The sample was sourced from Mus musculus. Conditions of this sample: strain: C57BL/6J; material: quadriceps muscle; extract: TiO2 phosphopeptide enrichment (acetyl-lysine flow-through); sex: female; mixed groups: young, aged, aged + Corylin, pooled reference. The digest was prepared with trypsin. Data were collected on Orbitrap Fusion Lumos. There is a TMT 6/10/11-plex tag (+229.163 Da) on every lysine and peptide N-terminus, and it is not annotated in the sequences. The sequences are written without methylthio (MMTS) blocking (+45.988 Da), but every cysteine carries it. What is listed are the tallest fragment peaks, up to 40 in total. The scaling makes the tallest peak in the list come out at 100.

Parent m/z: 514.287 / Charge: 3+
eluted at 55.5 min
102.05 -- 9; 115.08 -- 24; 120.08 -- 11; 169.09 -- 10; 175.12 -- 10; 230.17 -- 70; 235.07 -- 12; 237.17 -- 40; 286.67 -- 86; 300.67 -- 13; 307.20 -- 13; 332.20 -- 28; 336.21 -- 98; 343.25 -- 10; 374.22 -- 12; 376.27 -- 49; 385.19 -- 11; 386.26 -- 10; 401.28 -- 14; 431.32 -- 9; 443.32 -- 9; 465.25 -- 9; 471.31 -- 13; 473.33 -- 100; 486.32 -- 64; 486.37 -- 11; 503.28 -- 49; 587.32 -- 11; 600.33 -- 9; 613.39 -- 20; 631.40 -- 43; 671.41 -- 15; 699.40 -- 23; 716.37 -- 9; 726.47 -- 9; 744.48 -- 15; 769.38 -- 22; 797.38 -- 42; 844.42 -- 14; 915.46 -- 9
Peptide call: FGS(+79.97)PVLGTPK, almost certain
Formula: C63[13C]8H116N13[15N]2O20P
Protein: Zinc finger protein 521 (Znf521, Q6KAS7)
Protein positions: 544-553
Order not fixed by the main ion series: F1-V5, G7-T8
Fragment annotation: immonium F at 120.08, tag ion at 230.17, y2²⁺ at 237.17, y4-H2O²⁺ at 307.20, y1 at 376.27, y2 at 473.33, b3-H3PO4 at 503.28, b4-H3PO4 at 600.33, y4-H2O at 613.39, y4 at 631.40, b5-H3PO4 at 699.40, y5-H2O at 726.47, y5 at 744.48, a5 at 769.38, b5 at 797.38